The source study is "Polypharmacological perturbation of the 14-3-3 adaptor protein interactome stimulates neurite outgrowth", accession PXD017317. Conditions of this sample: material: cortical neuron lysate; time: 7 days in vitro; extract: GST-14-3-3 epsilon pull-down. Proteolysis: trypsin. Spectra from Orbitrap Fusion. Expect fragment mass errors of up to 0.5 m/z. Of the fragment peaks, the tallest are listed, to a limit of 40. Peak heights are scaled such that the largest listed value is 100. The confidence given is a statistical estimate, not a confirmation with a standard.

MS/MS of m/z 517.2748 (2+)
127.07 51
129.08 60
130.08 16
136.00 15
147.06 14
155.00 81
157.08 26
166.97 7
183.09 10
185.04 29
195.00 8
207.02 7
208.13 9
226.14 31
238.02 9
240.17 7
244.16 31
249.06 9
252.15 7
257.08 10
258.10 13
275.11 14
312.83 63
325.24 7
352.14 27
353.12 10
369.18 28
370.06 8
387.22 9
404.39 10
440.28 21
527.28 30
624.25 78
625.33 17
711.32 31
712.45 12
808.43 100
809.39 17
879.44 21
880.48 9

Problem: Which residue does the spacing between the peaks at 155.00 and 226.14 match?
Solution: The two peaks differ by 71.14; this matches alanine (A), residue mass 71.04.

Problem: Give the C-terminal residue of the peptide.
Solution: Arginine (R)

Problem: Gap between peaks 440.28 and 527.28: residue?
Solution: The observed gap, 87.00, agrees with the residue mass of serine (S), 87.03.

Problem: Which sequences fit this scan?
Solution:
* GPAPSPSAPPR (0.99)

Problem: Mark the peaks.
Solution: a2 at 127.07, b2 at 155.00, y1-H2O at 157.08, b3-H2O at 208.13, b3 at 226.14, y6²⁺ at 312.83, y3-NH3 at 352.14, y3 at 369.18, y3+i at 370.06, y4 at 440.28, y5 at 527.28, y6 at 624.25, y6+i at 625.33, y7 at 711.32, y7+i at 712.45, y8 at 808.43, y8+i at 809.39, y9 at 879.44, y9+i at 880.48

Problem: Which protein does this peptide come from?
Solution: Dishevelled-binding antagonist of beta-catenin 3 (Dact3, M0R4J7), residues 531 to 541.

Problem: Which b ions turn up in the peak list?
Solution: b2 and b3.

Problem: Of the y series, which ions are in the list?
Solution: y3, y4, y5, y6, y7, y8 and y9.

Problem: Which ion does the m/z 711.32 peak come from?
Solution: Peak m/z 711.32 -> y7: the last 7 residues (SPSAPPR), charge 1+.